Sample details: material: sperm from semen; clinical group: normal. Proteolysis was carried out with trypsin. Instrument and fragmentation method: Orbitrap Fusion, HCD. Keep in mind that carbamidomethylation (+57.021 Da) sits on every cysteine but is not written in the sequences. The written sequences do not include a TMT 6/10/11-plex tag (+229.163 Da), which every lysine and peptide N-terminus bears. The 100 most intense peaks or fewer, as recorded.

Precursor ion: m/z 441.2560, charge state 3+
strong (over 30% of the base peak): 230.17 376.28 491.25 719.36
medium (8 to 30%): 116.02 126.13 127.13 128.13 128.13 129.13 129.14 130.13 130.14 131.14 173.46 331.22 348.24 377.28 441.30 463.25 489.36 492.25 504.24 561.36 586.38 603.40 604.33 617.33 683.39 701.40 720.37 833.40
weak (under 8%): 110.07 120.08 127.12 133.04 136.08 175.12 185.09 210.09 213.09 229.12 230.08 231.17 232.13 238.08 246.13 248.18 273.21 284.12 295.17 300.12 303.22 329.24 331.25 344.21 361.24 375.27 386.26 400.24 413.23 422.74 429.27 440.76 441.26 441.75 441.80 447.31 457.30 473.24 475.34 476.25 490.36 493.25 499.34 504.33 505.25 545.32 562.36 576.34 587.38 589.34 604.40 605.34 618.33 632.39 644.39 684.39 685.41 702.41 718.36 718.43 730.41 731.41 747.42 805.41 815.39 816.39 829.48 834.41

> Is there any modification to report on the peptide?
None to report.

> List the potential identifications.
TCLDNLK, very high, 99%

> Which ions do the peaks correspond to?
126.13 = tag reporter, 127.12 = tag reporter, 127.13 = tag reporter, 128.13 = tag reporter, 128.13 = tag reporter, 129.13 = tag reporter, 129.14 = tag reporter, 130.13 = tag reporter, 130.14 = tag reporter, 131.14 = tag reporter, 133.04 = imm(C(cam)), 229.12 = int. LD, 230.08 = int. DN, 230.17 = tag ion, 231.17 = tag ion isotope, 303.22 = a1, 331.22 = b1, 376.28 = y1, 377.28 = y1 isotope, 463.25 = a2, 473.24 = b2-H2O, 489.36 = y2, 490.36 = y2 isotope, 491.25 = b2, 492.25 = b2 isotope, 576.34 = a3, 586.38 = y3-NH3, 587.38 = y3-NH3 isotope, 603.40 = y3, 604.33 = b3, 604.40 = y3 isotope, 605.34 = b3 isotope, 701.40 = y4-NH3, 702.41 = y4-NH3 isotope, 718.43 = y4, 719.36 = b4, 720.37 = b4 isotope, 805.41 = a5, 815.39 = b5-H2O, 816.39 = b5-H2O isotope, 833.40 = b5, 834.41 = b5 isotope